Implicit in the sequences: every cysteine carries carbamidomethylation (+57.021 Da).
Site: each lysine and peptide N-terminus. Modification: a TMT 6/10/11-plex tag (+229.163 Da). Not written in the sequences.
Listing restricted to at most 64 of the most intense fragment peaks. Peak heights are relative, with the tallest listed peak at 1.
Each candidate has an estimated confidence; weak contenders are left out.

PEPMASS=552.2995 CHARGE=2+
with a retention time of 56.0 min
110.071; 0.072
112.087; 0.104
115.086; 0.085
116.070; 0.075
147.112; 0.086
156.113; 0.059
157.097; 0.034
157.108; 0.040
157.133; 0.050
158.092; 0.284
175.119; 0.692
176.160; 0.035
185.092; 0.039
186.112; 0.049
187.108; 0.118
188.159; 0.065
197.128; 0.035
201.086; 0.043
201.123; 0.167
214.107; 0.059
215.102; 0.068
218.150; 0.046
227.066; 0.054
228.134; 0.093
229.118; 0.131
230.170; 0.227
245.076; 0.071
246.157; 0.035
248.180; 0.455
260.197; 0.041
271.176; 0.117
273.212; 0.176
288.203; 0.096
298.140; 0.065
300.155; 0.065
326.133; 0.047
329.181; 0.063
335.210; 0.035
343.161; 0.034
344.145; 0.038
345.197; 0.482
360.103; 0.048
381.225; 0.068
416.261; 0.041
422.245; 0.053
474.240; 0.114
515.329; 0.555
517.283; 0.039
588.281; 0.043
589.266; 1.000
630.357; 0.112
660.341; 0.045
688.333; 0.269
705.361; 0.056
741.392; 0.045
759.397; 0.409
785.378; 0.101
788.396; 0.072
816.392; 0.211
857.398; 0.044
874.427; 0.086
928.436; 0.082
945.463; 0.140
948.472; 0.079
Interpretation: N[Deamidated]EDVQLR (confidence 99%)
Mods: deamidation on N1 | Precursor error: +2.1 ppm | Matched intensity: 65% | Backbone bonds with an ion: 6 of 6 | Observed mass: 1102.584 Da | Order not shown by the fragments: none
Fragment matches:
110.071; 0.072 <none>
112.087; 0.104 <immonium R-NH3>
115.086; 0.085 <none>
116.070; 0.075 <none>
147.112; 0.086 <none>
156.113; 0.059 <none>
157.097; 0.034 <none>
157.108; 0.040 <y1-H2O>
157.133; 0.050 <none>
158.092; 0.284 <y1-NH3>
175.119; 0.692 <y1>
176.160; 0.035 <none>
185.092; 0.039 <none>
186.112; 0.049 <none>
187.108; 0.118 <DV-CO internal>
188.159; 0.065 <none>
197.128; 0.035 <none>
201.086; 0.043 <none>
201.123; 0.167 <none>
214.107; 0.059 <none>
215.102; 0.068 <DV internal>
218.150; 0.046 <none>
227.066; 0.054 <ED-H2O internal>
228.134; 0.093 <VQ internal>
229.118; 0.131 <none>
230.170; 0.227 <whole tag>
245.076; 0.071 <ED internal>
246.157; 0.035 <none>
248.180; 0.455 <none>
260.197; 0.041 <none>
271.176; 0.117 <y2-NH3>
273.212; 0.176 <none>
288.203; 0.096 <y2>
298.140; 0.065 <none>
300.155; 0.065 <none>
326.133; 0.047 <EDV-H2O internal>
329.181; 0.063 <none>
335.210; 0.035 <none>
343.161; 0.034 <DVQ internal>
344.145; 0.038 <EDV internal>
345.197; 0.482 <b1>
360.103; 0.048 <none>
381.225; 0.068 <none>
416.261; 0.041 <y3>
422.245; 0.053 <none>
474.240; 0.114 <b2>
515.329; 0.555 <y4>
517.283; 0.039 <none>
588.281; 0.043 <none>
589.266; 1.000 <b3>
630.357; 0.112 <y5>
660.341; 0.045 <a4>
688.333; 0.269 <b4>
705.361; 0.056 <none>
741.392; 0.045 <y6-H2O>
759.397; 0.409 <y6>
785.378; 0.101 <none>
788.396; 0.072 <a5>
816.392; 0.211 <b5>
857.398; 0.044 <none>
874.427; 0.086 <none>
928.436; 0.082 <none>
945.463; 0.140 <none>
948.472; 0.079 <none>

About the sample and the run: Sample species: Homo sapiens. Experimental condition: strain: MIA PaCa-2; material: cells. Proteins were subjected to digestion with trypsin. Recorded on Q Exactive.